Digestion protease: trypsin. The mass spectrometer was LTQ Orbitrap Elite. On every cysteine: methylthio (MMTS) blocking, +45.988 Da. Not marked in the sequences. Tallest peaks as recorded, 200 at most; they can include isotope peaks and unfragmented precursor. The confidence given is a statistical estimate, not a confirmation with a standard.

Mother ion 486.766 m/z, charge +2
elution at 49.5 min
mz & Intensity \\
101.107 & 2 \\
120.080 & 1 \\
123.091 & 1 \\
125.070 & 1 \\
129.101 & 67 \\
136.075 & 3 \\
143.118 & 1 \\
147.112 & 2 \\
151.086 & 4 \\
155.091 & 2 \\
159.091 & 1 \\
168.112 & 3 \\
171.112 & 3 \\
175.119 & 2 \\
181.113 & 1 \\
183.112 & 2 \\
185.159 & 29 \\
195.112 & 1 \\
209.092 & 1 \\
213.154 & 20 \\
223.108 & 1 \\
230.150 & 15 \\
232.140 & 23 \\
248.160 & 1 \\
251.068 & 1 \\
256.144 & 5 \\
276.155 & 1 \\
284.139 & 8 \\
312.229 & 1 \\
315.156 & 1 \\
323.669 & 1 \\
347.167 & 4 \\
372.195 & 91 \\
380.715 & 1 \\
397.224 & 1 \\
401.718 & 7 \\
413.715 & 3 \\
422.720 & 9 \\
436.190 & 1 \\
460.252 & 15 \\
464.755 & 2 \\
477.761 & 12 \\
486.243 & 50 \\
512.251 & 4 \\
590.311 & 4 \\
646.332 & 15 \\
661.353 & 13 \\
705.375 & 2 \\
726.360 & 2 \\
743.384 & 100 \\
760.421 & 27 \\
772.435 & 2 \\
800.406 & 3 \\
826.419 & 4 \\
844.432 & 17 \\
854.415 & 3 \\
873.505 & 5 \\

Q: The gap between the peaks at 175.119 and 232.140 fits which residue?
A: Observed difference: 57.021. Matching residue: glycine (G). Residue mass: 57.021.

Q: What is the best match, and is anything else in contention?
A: KTPWLDGR (99%)

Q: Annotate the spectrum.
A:
175.119  y1
232.140  y2
347.167  y3
460.252  y4
646.332  y5
323.669  y5++
743.384  y6
372.195  y6++
844.432  y7
422.720  y7++
230.150  b2
315.156  y5-NH3++
726.360  y6-NH3
826.419  y7-H2O
413.715  y7-H2O++
101.107  a1
477.761  parent-H2O++
256.144  internal PW-CO
284.139  internal PW
397.224  internal PWL
512.251  internal PWLD
159.091  imm(W)

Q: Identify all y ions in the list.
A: y1, y2, y3, y4, y5, y6 and y7.

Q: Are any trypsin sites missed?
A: Uncut after K1; total 1.

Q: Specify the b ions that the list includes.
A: b2.

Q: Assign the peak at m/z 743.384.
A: m/z 743.384 is identified as y6, representing the last 6 residues (PWLDGR), charge 1+.